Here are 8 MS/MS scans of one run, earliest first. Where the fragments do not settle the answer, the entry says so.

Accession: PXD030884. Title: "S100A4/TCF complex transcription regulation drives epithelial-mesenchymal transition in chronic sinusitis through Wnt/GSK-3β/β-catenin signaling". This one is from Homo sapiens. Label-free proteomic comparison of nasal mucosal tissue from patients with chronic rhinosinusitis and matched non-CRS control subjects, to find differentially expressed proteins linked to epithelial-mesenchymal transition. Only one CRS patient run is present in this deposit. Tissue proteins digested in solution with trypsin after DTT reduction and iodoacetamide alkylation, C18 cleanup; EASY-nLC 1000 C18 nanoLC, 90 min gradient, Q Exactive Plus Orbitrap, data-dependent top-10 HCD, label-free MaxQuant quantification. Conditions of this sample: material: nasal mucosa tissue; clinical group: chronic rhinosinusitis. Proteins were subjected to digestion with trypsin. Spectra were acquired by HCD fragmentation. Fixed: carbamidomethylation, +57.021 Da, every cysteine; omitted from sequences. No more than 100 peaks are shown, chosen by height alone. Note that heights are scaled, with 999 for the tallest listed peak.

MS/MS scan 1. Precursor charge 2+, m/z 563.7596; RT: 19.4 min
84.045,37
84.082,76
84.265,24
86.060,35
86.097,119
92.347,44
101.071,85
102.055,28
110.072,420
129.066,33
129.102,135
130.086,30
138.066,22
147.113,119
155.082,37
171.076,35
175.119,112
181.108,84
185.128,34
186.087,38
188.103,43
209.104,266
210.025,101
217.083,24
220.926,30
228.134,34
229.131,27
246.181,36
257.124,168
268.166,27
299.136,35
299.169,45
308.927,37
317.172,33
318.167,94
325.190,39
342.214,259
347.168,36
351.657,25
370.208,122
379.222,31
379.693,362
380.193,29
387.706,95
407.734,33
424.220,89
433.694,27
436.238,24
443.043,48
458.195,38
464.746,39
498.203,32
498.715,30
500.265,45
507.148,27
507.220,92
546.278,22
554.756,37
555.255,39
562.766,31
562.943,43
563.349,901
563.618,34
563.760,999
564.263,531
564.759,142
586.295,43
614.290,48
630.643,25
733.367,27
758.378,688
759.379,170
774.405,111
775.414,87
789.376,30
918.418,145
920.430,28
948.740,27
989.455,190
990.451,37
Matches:
- HAEQERDEL - moderate
Identified fragments: imm E-H2O at 84.045 | imm L/I at 86.097 | imm Q at 101.071 | imm E at 102.055 | imm H at 110.072 | a_2 at 181.108 | b_2 at 209.104 | b_7²⁺ at 433.694 | prec-H2O²⁺ at 554.756 | prec-H2O²⁺ isotope at 555.255 | prec²⁺ at 563.760 | prec²⁺ isotope at 564.263 | prec²⁺ 2nd isotope at 564.759 | y_6 at 789.376 | y_7 at 918.418 | y_8 at 989.455 | y_8 isotope at 990.451

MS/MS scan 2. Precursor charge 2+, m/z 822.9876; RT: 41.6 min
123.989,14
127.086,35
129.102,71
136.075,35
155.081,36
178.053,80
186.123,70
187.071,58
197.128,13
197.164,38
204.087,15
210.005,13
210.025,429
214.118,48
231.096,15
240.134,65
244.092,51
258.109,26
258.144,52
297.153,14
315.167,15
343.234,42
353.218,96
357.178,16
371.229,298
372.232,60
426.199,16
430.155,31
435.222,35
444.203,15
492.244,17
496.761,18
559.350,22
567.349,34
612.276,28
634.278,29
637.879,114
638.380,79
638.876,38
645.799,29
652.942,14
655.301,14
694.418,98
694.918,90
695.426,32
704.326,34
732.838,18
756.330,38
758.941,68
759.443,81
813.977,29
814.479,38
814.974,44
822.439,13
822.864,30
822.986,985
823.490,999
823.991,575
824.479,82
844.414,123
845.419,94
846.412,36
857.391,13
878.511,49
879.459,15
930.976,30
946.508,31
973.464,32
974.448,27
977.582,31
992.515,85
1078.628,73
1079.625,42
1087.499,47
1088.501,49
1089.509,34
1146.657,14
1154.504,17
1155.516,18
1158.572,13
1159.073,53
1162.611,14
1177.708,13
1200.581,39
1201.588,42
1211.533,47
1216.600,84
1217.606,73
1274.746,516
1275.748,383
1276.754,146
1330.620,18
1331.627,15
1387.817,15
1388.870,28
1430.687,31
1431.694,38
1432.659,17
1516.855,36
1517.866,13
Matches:
- KEIPVTVYRPTLTK - very strong
Identified fragments: y_1-H2O at 129.102 | imm Y at 136.075 | int(PV) at 197.128 | b_2-H2O at 240.134 | b_2 at 258.144 | a_3 at 343.234 | b_3-H2O at 353.218 | b_3 at 371.229 | b_3 isotope at 372.232 | y_5 at 559.350 | b_5 at 567.349 | y_11²⁺ at 637.879 | y_11²⁺ isotope at 638.380 | y_11²⁺ 2nd isotope at 638.876 | y_12²⁺ at 694.418 | y_12²⁺ isotope at 694.918 | y_12²⁺ 2nd isotope at 695.426 | y_13²⁺ at 758.941 | y_13²⁺ isotope at 759.443 | prec-H2O²⁺ at 813.977 | prec-NH3²⁺ at 814.479 | prec-NH3²⁺ isotope at 814.974 | prec²⁺ at 822.986 | prec²⁺ isotope at 823.490 | prec²⁺ 2nd isotope at 823.991 | y_7 at 878.511 | y_8 at 977.582 | y_9 at 1078.628 | y_9 isotope at 1079.625 | y_10 at 1177.708 | y_11 at 1274.746 | y_11 isotope at 1275.748 | y_11 2nd isotope at 1276.754 | y_12 at 1387.817 | y_13 at 1516.855 | y_13 isotope at 1517.866

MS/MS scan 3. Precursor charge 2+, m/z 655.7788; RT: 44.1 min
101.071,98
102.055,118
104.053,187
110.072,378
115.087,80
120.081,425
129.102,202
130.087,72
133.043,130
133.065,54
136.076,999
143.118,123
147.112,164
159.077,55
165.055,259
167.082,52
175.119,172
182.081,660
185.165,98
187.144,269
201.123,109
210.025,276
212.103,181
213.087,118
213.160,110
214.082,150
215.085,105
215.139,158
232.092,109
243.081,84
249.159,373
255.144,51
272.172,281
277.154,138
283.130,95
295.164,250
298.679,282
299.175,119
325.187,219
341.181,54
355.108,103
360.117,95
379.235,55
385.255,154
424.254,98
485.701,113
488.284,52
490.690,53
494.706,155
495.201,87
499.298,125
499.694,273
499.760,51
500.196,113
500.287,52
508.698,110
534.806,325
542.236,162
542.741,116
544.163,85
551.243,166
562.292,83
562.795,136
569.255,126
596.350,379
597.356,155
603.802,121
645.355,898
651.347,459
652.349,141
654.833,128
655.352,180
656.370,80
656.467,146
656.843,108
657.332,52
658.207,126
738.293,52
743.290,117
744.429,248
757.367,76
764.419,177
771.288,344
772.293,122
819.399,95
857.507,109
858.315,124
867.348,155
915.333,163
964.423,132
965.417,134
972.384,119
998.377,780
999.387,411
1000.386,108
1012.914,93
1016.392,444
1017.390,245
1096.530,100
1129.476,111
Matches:
- MDCHGGISGTIY - very strong
Identified fragments: imm M at 104.053 | imm H at 110.072 | imm C(cam) at 133.043 | imm Y at 136.076 | y_1 at 182.081 | y_2-H2O at 277.154 | y_2 at 295.164 | b_10-H2O²⁺ at 499.694 | b_10-H2O²⁺ isotope at 500.196 | b_10²⁺ at 508.698 | b_4 at 544.163 | b_6 at 658.207 | a_7 at 743.290 | b_7 at 771.288 | b_7 isotope at 772.293 | b_8 at 858.315 | b_9 at 915.333 | b_10-H2O at 998.377 | b_10-H2O isotope at 999.387 | b_10-H2O 2nd isotope at 1000.386 | b_10 at 1016.392 | b_10 isotope at 1017.390 | b_11 at 1129.476

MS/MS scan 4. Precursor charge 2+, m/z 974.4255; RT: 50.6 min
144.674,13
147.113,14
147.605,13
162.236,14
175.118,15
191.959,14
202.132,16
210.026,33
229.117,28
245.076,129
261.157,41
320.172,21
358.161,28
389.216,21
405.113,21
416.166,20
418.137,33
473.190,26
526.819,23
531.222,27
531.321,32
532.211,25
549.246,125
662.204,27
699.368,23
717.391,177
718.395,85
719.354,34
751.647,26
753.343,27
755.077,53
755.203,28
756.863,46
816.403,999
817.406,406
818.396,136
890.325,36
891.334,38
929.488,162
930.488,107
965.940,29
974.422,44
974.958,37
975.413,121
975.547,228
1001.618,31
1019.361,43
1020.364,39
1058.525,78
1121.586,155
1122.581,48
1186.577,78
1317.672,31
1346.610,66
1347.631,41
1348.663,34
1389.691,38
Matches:
- EDIDECQELPGLCQGGK - very strong
Identified fragments: y_1 at 147.113 | int(DI) at 229.117 | b_2 at 245.076 | y_3 at 261.157 | b_3 at 358.161 | y_4 at 389.216 | int(ECQ) at 418.137 | b_4 at 473.190 | int(CQEL) at 531.222 | y_5-NH3 at 532.211 | y_5 at 549.246 | y_7 at 719.354 | y_8 at 816.403 | y_8 isotope at 817.406 | b_7 at 890.325 | b_7 isotope at 891.334 | y_9 at 929.488 | y_9 isotope at 930.488 | prec²⁺ at 974.422 | b_8 at 1019.361 | b_8 isotope at 1020.364 | y_10 at 1058.525 | y_11 at 1186.577 | y_12 at 1346.610

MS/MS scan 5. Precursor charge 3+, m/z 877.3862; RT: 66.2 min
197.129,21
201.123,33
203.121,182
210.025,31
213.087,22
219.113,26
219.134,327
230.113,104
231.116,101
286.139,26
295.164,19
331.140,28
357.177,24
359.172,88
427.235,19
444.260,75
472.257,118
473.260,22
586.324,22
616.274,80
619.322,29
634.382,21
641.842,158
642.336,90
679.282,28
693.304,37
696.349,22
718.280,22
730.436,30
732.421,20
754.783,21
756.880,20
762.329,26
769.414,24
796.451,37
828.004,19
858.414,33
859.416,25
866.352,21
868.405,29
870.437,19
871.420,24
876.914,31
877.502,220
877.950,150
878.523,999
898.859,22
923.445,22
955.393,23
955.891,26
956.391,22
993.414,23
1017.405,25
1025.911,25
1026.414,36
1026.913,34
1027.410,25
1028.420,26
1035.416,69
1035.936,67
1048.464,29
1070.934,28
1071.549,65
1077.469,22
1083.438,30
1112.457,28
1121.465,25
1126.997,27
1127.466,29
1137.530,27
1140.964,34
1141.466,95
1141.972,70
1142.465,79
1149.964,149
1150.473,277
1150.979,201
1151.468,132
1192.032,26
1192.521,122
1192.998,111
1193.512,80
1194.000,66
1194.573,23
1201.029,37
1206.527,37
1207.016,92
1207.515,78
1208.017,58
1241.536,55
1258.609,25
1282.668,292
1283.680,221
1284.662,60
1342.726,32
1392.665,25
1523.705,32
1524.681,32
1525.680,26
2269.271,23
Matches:
- MVQEQCCHSQLEELHCATGISL - strong
Identified fragments: y_2-H2O at 201.123 | a_2 at 203.121 | y_2 at 219.134 | int(ATG) at 230.113 | int(VQE) at 357.177 | b_3 at 359.172 | b_5 at 616.274 | y_8 at 858.414 | y_8 isotope at 859.416 | b_15²⁺ at 955.393 | b_15²⁺ isotope at 955.891 | b_15²⁺ 2nd isotope at 956.391 | b_16-H2O²⁺ at 1026.414 | b_16-H2O²⁺ isotope at 1026.913 | b_16-H2O²⁺ 2nd isotope at 1027.410 | b_16²⁺ at 1035.416 | b_17²⁺ at 1070.934 | b_18-H2O²⁺ at 1112.457 | b_18²⁺ at 1121.465 | y_19-H2O²⁺ at 1127.466 | b_19-H2O²⁺ at 1140.964 | b_19-NH3²⁺ at 1141.466 | b_19-NH3²⁺ isotope at 1141.972 | b_19-NH3²⁺ 2nd isotope at 1142.465 | b_19²⁺ at 1149.964 | b_19²⁺ isotope at 1150.473 | b_19²⁺ 2nd isotope at 1150.979 | b_20²⁺ at 1206.527 | b_21-NH3²⁺ at 1241.536

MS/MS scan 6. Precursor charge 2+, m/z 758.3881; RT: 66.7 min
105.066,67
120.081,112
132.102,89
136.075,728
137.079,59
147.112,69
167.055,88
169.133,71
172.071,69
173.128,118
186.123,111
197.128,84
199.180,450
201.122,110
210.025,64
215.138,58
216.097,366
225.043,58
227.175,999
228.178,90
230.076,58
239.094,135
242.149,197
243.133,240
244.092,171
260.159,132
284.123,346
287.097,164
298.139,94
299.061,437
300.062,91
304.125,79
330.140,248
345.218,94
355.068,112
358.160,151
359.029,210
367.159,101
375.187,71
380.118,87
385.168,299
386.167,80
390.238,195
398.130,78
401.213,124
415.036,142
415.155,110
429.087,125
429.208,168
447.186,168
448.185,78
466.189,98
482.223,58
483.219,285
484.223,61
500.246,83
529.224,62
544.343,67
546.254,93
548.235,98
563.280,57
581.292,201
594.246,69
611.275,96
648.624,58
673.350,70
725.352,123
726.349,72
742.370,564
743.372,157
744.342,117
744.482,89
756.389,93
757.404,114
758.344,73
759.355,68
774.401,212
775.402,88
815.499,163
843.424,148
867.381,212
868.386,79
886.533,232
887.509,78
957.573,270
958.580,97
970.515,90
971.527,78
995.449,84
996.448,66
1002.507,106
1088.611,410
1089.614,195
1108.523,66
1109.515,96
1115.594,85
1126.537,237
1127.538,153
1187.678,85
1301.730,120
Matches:
- LLYPADTPVGNDQL - very strong
Identified fragments: y_1 at 132.102 | imm Y at 136.075 | imm Y isotope at 137.079 | a_2 at 199.180 | b_2 at 227.175 | b_2 isotope at 228.178 | y_2-H2O at 242.149 | y_2-NH3 at 243.133 | y_2 at 260.159 | int(PAD) at 284.123 | int(GND) at 287.097 | y_3-NH3 at 358.160 | y_3 at 375.187 | int(PADT) at 385.168 | int(VGND) at 386.167 | b_3 at 390.238 | int(GNDQ) at 415.155 | int(YPAD) at 447.186 | int(YPAD) isotope at 448.185 | int(PADTP) at 482.223 | int(PVGND) at 483.219 | int(PVGND) isotope at 484.223 | y_5-NH3 at 529.224 | y_5 at 546.254 | int(PADTPV) at 581.292 | int(PVGNDQ) at 611.275 | b_6 at 673.350 | y_7-NH3 at 725.352 | y_7-NH3 isotope at 726.349 | y_7 at 742.370 | y_7 isotope at 743.372 | b_7-H2O at 756.389 | b_7 at 774.401 | b_7 isotope at 775.402 | y_8 at 843.424 | b_9 at 970.515 | b_9 isotope at 971.527 | y_11-H2O at 1108.523 | y_11-NH3 at 1109.515 | y_11 at 1126.537 | y_11 isotope at 1127.538

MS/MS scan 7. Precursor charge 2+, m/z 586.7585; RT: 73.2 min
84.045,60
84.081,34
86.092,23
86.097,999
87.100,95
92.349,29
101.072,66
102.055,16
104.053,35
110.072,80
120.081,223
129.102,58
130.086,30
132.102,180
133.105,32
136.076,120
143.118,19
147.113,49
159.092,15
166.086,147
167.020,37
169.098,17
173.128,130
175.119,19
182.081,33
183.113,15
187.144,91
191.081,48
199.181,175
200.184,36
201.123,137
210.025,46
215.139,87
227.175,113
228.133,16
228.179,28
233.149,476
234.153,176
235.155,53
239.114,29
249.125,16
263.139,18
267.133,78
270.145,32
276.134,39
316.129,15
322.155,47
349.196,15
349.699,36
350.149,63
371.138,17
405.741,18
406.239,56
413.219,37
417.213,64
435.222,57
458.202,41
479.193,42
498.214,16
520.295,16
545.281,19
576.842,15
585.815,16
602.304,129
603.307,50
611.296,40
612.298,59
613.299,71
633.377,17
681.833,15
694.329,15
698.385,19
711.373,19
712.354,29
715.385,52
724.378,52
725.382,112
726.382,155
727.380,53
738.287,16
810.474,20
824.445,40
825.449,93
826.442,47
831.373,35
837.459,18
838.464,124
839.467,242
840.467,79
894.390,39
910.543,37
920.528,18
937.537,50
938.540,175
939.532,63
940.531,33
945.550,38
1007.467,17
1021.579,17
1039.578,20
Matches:
- YWEMQPATF - moderate
Identified fragments: imm E-H2O at 84.045 | imm Q at 101.072 | imm E at 102.055 | imm M at 104.053 | imm F at 120.081 | imm Y at 136.076 | imm W at 159.092 | y_1 at 166.086 | y_2-H2O at 249.125 | y_2 at 267.133 | a_2 at 322.155 | b_2 at 350.149 | y_4-H2O at 417.213 | y_4 at 435.222 | b_3 at 479.193 | y_5-H2O at 545.281 | y_6 at 694.329 | b_5 at 738.287

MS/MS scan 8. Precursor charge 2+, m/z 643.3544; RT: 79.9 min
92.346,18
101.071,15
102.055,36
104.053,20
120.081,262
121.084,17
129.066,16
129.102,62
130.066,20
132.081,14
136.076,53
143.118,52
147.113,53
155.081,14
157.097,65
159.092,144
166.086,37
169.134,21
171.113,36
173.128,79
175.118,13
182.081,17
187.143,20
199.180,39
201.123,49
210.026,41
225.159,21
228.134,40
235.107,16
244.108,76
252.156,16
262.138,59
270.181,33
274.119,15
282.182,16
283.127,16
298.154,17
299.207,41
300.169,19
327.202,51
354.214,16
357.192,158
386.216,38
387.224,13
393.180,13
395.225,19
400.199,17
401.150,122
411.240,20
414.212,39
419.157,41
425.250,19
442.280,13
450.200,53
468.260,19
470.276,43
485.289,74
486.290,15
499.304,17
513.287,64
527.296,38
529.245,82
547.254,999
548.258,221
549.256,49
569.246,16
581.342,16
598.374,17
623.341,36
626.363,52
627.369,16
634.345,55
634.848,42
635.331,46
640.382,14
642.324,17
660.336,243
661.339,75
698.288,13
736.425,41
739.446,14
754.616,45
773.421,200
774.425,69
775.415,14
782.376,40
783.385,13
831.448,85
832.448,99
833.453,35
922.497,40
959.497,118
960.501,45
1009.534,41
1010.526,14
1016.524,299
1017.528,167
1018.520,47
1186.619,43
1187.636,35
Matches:
- VGIGWLIPGMDK - very strong
Identified fragments: imm M at 104.053 | a_2 at 129.102 | int(GI-CO) at 143.118 | y_1 at 147.113 | int(PG) at 155.081 | b_2 at 157.097 | imm W at 159.092 | int(GI) at 171.113 | int(GIG) at 228.134 | int(GW) at 244.108 | y_2 at 262.138 | b_3 at 270.181 | a_4 at 299.207 | int(WL) at 300.169 | b_4 at 327.202 | int(IGW) at 357.192 | y_3 at 393.180 | int(PGMD) at 401.150 | int(GIGW) at 414.212 | y_4 at 450.200 | int(IGWL) at 470.276 | a_5 at 485.289 | a_5 isotope at 486.290 | b_5 at 513.287 | y_5-H2O at 529.245 | y_5 at 547.254 | y_5 isotope at 548.258 | y_5 2nd isotope at 549.256 | a_6 at 598.374 | b_6 at 626.363 | b_6 isotope at 627.369 | prec-H2O²⁺ at 634.345 | prec-H2O²⁺ isotope at 634.848 | y_6 at 660.336 | y_6 isotope at 661.339 | b_7 at 739.446 | y_7 at 773.421 | y_7 isotope at 774.425 | y_8 at 959.497 | y_8 isotope at 960.501 | y_9 at 1016.524 | y_9 isotope at 1017.528 | y_11 at 1186.619